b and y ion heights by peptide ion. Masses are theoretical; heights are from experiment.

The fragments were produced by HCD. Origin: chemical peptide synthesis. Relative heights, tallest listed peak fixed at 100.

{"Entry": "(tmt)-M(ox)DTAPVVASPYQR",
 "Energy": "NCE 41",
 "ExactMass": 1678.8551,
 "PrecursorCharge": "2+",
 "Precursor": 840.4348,
 "mz_values": [175.119, 303.178, 361.185, 377.206, 466.241, 492.233, 563.294, 593.280, 650.326, 664.317, 721.363, 761.370, 820.431, 860.439, 919.500, 959.507, 1016.552, 1030.544, 1087.589, 1117.576, 1188.637, 1303.664],
 "intensity_values": [97.17, 14.09, 4.23, 5.63, 5.63, 14.09, 57.76, 14.09, 28.17, 25.34, 29.57, 2.82, 26.76, 22.53, 9.86, 4.23, 100.00, 2.82, 91.55, 2.82, 98.58, 36.62],
 "ann": ["y1", "y2", "y6²⁺", "b1", "y3", "b2", "y4", "b3", "y5", "b4", "y6", "b5", "y7", "b6", "y8", "b7", "y9", "b8", "y10", "b9", "y11", "y12"]}

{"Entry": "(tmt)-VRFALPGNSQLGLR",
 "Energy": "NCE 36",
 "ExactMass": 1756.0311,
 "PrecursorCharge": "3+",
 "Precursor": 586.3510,
 "mz_values": [175.119, 243.174, 316.708, 329.239, 345.224, 352.226, 408.768, 457.295, 458.309, 471.262, 485.805, 542.827, 586.343, 650.372, 673.399, 703.445, 706.914, 735.425, 787.442, 791.967, 816.529, 844.464, 941.516],
 "intensity_values": [10.25, 3.35, 0.63, 1.05, 3.35, 5.65, 4.18, 2.30, 3.14, 6.90, 2.72, 3.56, 100.00, 7.32, 4.18, 2.51, 2.30, 5.23, 2.72, 2.93, 5.44, 7.32, 17.15],
 "ann": ["y1", "b2²⁺", "b3²⁺", "b1", "y3", "b4²⁺", "b5²⁺", "b6²⁺", "y4", "y9²⁺", "b7²⁺", "b8²⁺", "b9²⁺", "b10²⁺", "y6", "b4", "b11²⁺", "b12²⁺", "y7", "b13²⁺", "b5", "y8", "y9"]}

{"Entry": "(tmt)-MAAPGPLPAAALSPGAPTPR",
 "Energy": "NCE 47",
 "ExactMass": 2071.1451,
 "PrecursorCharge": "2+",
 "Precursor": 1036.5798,
 "mz_values": [175.119, 272.172, 361.211, 432.248, 470.272, 503.285, 541.309, 600.338, 657.359, 695.383, 782.416, 867.496, 895.500, 966.537, 1037.574, 1108.611, 1205.664],
 "intensity_values": [9.00, 12.00, 100.00, 77.98, 5.00, 27.00, 2.00, 1.00, 8.00, 6.00, 2.00, 3.00, 2.00, 1.00, 1.00, 1.00, 3.00],
 "ann": ["y1", "y2", "b1", "b2", "y4", "b3", "y5", "b4", "b5", "y7", "y8", "b7", "y9", "y10", "y11", "y12", "y13"]}

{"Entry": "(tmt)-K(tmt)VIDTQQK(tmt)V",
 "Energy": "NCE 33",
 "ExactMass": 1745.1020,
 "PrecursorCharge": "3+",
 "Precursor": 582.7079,
 "mz_values": [294.218, 343.752, 400.294, 457.807, 475.344, 508.331, 572.361, 587.428, 603.403, 636.390, 686.497, 731.461, 832.509, 914.608, 947.536, 1015.655, 1060.620, 1143.714, 1159.688],
 "intensity_values": [7.00, 17.00, 21.00, 100.00, 13.00, 12.00, 20.00, 2.00, 17.00, 12.00, 2.00, 5.00, 26.00, 3.00, 8.00, 1.00, 3.00, 2.00, 2.00],
 "ann": ["b1²⁺", "b2²⁺", "b3²⁺", "b4²⁺", "y2", "b5²⁺", "b6²⁺", "b1", "y3", "b7²⁺", "b2", "y4", "y5", "b4", "y6", "b5", "y7", "b6", "y8"]}

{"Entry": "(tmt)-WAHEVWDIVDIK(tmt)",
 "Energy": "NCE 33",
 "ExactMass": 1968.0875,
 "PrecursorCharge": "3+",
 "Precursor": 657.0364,
 "mz_values": [312.676, 376.276, 377.198, 416.250, 426.732, 487.287, 489.360, 519.772, 577.285, 604.387, 624.346, 633.827, 683.361, 703.455, 740.875, 753.388, 816.539, 852.457, 931.566, 1117.646, 1153.563],
 "intensity_values": [10.00, 20.00, 48.00, 1.00, 35.01, 4.00, 24.00, 6.00, 100.00, 35.01, 6.00, 12.00, 1.00, 27.00, 4.00, 7.00, 6.00, 7.00, 6.00, 3.00, 2.00],
 "ann": ["b3²⁺", "y1", "b4²⁺", "b1", "b5²⁺", "b2", "y2", "b6²⁺", "b7²⁺", "y3", "b3", "b8²⁺", "b9²⁺", "y4", "b10²⁺", "b4", "y5", "b5", "y6", "y7", "b7"]}

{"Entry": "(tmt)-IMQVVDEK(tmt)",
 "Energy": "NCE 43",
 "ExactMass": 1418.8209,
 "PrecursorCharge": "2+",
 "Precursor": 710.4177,
 "mz_values": [343.254, 376.276, 474.295, 505.318, 602.353, 620.345, 719.414, 800.490, 818.482, 915.517, 946.541, 1044.560, 1077.581],
 "intensity_values": [100.00, 49.00, 56.98, 75.00, 77.98, 27.00, 21.00, 10.00, 11.00, 18.99, 5.00, 3.00, 12.00],
 "ann": ["b1", "y1", "b2", "y2", "b3", "y3", "y4", "b5", "y5", "b6", "y6", "b7", "y7"]}

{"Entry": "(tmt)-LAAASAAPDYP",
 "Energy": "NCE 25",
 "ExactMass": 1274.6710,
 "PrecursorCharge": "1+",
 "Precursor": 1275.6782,
 "mz_values": [343.254, 414.291, 485.328, 491.214, 556.366, 562.251, 643.398, 714.435, 785.472, 997.552, 1160.615],
 "intensity_values": [2.00, 3.00, 6.00, 5.00, 12.00, 2.00, 12.00, 28.00, 100.00, 28.00, 26.00],
 "ann": ["b1", "b2", "b3", "y4", "b4", "y5", "b5", "b6", "b7", "b9", "b10"]}